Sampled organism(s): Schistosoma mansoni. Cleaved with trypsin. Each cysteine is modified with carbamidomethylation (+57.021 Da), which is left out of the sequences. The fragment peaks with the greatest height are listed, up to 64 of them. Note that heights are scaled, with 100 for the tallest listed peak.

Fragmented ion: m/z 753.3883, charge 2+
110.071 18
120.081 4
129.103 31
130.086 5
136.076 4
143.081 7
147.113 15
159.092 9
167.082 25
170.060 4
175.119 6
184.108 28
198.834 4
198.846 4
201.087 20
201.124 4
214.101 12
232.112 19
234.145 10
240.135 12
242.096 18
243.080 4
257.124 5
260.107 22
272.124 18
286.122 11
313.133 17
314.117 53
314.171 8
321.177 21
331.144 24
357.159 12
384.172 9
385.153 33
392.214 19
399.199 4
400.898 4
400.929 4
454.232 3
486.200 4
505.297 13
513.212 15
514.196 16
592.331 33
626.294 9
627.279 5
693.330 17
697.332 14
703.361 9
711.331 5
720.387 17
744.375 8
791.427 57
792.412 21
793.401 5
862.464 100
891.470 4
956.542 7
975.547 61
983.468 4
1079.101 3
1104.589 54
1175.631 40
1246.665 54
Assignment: QMAAELAAQSLASSK
How sure: very strong
PTMs: none; Molecular formula: C62H108N18O23S; Calculated monoisotopic mass: 1504.7555 Da; Precursor error: +4.3 ppm; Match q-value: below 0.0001
Annotation: 129.103 = y1-H2O | 130.086 = y1-NH3 | 143.081 = internal-AA | 147.113 = y1 | 201.087 = internal-AE | 201.124 = internal-SL | 232.112 = a2 | 234.145 = y2 | 242.096 = b2-H2O | 243.080 = b2-NH3 | 260.107 = b2 | 272.124 = internal-AAE | 313.133 = b3-H2O | 314.117 = b3-NH3 | 314.171 = internal-AEL | 321.177 = y3 | 331.144 = b3 | 384.172 = b4-H2O | 385.153 = b4-NH3 | 392.214 = y4 | 505.297 = y5 | 513.212 = b5-H2O | 514.196 = b5-NH3 | 592.331 = y6 | 626.294 = b6-H2O | 627.279 = b6-NH3 | 697.332 = b7-H2O | 703.361 = y7-NH3 | 720.387 = y7 | 744.375 = prec-H2O²⁺ | 791.427 = y8 | 862.464 = y9 | 975.547 = y10 | 983.468 = b10-H2O | 1104.589 = y11 | 1175.631 = y12 | 1246.665 = y13